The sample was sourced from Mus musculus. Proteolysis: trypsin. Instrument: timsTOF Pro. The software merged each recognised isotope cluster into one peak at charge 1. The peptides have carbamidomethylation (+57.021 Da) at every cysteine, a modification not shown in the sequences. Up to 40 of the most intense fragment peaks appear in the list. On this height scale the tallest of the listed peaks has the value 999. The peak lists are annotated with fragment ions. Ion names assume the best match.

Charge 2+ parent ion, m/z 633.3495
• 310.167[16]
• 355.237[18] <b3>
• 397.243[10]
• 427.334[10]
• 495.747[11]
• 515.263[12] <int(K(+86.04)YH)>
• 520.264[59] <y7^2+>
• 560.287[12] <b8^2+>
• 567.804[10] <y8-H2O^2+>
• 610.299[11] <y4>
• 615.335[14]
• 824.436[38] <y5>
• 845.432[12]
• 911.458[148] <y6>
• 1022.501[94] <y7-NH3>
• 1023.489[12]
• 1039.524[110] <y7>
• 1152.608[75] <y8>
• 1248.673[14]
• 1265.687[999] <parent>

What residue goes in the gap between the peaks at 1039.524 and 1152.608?
The gap comes to 113.084. The residue that fits is leucine or isoleucine (L/I), residue mass 113.084.

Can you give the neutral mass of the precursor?
Neutral mass = 2 × (m/z − 1.00728) = 1264.684 Da.

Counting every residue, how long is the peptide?
9 residues.

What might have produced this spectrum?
{"LLQSK(+86.04)YHYK": 0.90}